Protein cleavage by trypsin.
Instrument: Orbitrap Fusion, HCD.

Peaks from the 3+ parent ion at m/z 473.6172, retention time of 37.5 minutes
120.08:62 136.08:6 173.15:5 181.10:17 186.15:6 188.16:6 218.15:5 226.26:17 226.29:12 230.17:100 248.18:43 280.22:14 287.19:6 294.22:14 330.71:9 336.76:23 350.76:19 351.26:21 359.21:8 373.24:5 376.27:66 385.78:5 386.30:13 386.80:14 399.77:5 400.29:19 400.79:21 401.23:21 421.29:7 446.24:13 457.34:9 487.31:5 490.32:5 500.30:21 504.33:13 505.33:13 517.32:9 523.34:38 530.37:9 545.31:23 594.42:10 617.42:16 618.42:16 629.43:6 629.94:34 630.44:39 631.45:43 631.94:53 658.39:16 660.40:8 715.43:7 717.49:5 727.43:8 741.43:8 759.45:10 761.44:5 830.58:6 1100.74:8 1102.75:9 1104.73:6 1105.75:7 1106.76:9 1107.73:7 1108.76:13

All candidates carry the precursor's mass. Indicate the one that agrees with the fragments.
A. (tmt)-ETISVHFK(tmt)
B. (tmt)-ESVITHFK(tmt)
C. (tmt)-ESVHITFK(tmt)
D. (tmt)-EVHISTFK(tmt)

Which one? B, (tmt)-ESVITHFK(tmt).

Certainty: 99%
Fragment annotation: 376.27 y1 +K(tmt), 523.34 y2 +F, 660.40 y3 +H, 330.71 y3++, 761.44 y4 +T, 487.31 y6++ +VI, 359.21 b1 +(tmt)-E, 446.24 b2 +S, 545.31 b3 +V, 658.39 b4 +I, 759.45 b5 +T, 505.33 y2-H2O, 741.43 b5-H2O, 517.32 a3, 401.23 internal-SVIT, 120.08 imm(F), 230.17 intact tag